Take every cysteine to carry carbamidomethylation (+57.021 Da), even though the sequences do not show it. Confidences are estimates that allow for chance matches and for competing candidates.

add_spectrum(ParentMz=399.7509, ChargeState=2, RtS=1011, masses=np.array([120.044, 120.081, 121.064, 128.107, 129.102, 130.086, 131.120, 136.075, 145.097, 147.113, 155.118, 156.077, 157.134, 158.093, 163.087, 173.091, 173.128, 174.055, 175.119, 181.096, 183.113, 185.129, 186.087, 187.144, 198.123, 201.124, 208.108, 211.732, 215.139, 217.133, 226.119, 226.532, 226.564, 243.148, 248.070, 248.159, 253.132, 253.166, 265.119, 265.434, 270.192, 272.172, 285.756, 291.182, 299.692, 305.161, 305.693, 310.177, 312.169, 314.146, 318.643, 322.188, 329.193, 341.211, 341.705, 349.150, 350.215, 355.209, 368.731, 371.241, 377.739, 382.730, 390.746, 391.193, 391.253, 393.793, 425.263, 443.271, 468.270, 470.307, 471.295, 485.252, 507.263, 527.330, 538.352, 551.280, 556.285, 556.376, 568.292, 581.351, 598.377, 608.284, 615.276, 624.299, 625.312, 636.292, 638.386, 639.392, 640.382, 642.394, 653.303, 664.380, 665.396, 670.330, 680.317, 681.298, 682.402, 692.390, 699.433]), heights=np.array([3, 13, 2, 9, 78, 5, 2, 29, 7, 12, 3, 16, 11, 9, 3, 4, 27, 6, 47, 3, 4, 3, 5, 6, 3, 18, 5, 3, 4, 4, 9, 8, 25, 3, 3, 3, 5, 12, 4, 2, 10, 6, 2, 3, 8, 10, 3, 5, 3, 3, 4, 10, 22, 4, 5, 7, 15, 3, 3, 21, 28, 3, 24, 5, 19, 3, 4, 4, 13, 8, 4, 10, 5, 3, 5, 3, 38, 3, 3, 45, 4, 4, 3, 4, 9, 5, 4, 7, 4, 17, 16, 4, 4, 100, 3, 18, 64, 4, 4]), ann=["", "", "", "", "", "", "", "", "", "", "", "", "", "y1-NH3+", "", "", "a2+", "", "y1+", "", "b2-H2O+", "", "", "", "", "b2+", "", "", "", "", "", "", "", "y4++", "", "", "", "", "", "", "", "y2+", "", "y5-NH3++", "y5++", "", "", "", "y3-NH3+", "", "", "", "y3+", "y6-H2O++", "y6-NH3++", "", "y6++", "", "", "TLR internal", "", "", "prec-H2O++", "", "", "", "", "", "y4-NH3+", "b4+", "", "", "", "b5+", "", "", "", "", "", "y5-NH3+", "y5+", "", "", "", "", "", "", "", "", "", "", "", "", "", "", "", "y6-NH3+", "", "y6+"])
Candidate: VTLRGPR
Certainty: 99%
Formula: C34H63N13O9; Calculated mass: 797.4872 Da; Mass error: +0.1 ppm; Bond coverage: 6 of 6; From protein: Large ribosomal subunit protein uL5 (rplE, H9UD85); Taxon: Fervidobacterium pennivorans; Measured neutral mass: 797.487 Da

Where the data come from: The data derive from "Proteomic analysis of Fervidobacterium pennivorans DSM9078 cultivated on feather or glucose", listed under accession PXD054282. The sample was taken from Fervidobacterium pennivorans DSM 9078. Experimental condition: strain: DSM 9078; genome: CP003260. The protease used was trypsin. The data come from Orbitrap Exploris 480.